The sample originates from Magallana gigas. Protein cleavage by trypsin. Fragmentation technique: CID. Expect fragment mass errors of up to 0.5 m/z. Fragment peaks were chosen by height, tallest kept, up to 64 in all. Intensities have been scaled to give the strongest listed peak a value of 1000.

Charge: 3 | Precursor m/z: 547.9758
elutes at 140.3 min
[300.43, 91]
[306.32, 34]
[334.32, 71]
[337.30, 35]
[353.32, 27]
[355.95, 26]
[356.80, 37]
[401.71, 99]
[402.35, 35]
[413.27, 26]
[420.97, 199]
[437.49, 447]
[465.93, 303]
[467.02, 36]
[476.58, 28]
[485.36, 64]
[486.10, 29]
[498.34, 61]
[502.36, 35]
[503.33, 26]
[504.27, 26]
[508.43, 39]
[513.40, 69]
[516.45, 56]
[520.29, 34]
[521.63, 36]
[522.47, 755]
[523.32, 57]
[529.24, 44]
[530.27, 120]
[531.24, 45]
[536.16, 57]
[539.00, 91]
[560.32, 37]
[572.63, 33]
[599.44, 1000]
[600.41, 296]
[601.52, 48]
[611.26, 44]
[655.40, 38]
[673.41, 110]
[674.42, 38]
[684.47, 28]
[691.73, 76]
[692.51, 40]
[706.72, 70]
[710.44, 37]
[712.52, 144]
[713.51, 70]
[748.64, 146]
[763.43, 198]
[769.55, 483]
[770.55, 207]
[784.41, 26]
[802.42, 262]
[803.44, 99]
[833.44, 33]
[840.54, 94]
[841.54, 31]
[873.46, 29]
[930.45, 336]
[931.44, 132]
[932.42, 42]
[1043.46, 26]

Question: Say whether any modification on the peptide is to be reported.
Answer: No, none to report.

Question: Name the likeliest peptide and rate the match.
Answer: MVESLLEAGLPEIIK
Match probability: 99%

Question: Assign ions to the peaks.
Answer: 300.43 -> y5^2 | 401.71 -> b7^2 | 420.97 -> y8^2 | 437.49 -> b8^2 | 465.93 -> b9^2 | 502.36 -> y4 | 522.47 -> b10^2 | 560.32 -> b5 | 599.44 -> y5 | 600.41 -> y5 13C | 655.40 -> b6-H2O | 673.41 -> b6 | 674.42 -> b6 13C | 712.52 -> y6 | 713.51 -> y6 13C | 748.64 -> b14^2 | 769.55 -> y7 | 770.55 -> y7 13C | 784.41 -> b7-H2O | 802.42 -> b7 | 803.44 -> b7 13C | 840.54 -> y8 | 841.54 -> y8 13C | 873.46 -> b8 | 930.45 -> b9 | 931.44 -> b9 13C

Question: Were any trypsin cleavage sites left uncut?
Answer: No site was missed.

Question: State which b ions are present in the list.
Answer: b5, b6, b7, b8, b9, b10 and b14.

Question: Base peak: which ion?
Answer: That's y5 at m/z 599.44, in other words the last 5 residues (PEIIK), charge 1+.